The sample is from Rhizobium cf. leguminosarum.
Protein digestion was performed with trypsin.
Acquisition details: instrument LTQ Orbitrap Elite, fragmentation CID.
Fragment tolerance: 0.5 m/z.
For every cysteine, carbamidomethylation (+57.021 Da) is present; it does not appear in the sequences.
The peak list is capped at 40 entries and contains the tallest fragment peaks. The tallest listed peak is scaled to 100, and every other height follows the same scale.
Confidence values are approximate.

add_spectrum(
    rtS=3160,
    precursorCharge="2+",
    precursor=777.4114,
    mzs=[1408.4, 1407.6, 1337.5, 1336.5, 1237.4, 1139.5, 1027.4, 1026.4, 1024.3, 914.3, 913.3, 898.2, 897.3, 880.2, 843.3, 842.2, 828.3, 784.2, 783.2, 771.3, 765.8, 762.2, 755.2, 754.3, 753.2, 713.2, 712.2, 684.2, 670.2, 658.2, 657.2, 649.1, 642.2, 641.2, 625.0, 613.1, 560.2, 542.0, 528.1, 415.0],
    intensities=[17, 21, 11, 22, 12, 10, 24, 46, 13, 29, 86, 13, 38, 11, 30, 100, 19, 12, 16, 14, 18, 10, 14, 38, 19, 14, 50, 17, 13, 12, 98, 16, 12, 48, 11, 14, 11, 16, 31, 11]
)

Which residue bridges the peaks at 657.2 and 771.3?
The spacing comes out at 114.1. That corresponds to asparagine (N), residue mass 114.0.

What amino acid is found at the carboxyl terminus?
Lysine [K].

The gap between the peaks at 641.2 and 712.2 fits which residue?
The gap amounts to 71.0; the matching residue is alanine (A) at residue mass 71.0.

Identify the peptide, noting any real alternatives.
AVDEIIAANPDQVAK (near certain)

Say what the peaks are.
560.2 y5+, 657.2 y6+, 771.3 y7+, 842.2 y8+, 913.3 y9+, 1026.4 y10+, 1139.5 y11+, 415.0 b4+, 528.1 b5+, 641.2 b6+, 712.2 b7+, 783.2 b8+, 897.3 b9+, 1237.4 b12+, 1336.5 b13+, 1407.6 b14+, 753.2 y7-H2O+, 754.3 y7-NH3+, 613.1 a6+, 684.2 a7+, 642.2 b6+ iso1, 658.2 y6+ iso1, 713.2 b7+ iso1, 755.2 y7-NH3+ iso1, 843.3 y8+ iso1, 898.2 b9+ iso1, 914.3 y9+ iso1, 1027.4 y10+ iso1, 1337.5 b13+ iso1, 1408.4 b14+ iso1

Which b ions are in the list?
b4, b5, b6, b7, b8, b9, b12, b13 and b14.